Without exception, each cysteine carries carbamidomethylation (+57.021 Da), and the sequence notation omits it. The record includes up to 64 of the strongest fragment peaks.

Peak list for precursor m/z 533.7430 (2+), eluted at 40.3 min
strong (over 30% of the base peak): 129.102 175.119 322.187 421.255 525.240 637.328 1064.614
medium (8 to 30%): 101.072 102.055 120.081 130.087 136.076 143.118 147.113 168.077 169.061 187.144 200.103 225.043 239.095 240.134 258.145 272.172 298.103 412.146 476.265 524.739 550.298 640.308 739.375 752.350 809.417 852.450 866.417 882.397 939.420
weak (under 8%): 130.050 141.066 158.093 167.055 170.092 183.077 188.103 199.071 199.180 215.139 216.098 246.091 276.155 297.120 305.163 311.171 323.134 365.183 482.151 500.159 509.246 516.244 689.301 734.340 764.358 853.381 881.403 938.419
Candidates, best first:
1. QGEDSEVFR (99%)
Elemental formula: C44H67N13O18
Monoisotopic mass: 1065.4727 Da
Matched intensity: 35%
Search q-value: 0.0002
Protein match: Male fertility factor kl3 (kl-3, A8Y5B7)
Location: 2388-2396
Organism: Drosophila melanogaster
Precursor neutral mass: 1065.471 Da
Order not fixed by the main ion series: none
Fragment annotation:
637.33	y5
322.19	y2
175.12	y1
421.26	y3
102.06	imm E
752.35	y6
524.74	p-H2O++
550.30	y4
120.08	imm F
412.15	b4-H2O
169.06	b2-NH3
298.10	b3-NH3
101.07	a1
168.08	b2-H2O
938.42	y8
158.09	a2
734.34	y6-H2O
500.16	b5-NH3
881.40	y7
305.16	y2-NH3
297.12	b3-H2O

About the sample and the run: The sample under study is from Drosophila melanogaster. Sperm in LDS buffer with reducing agent, 1D SDS-PAGE, in-gel trypsin digestion; nano C18 EASY-spray column, 120 min acetonitrile gradient; Q Exactive, data-dependent Top 20 MS/MS. Recorded for this sample: strain: w1118; material: sperm from seminal vesicles; time: 7 days old; medium: cornmeal medium. The digest was prepared with trypsin. Measured on Q Exactive.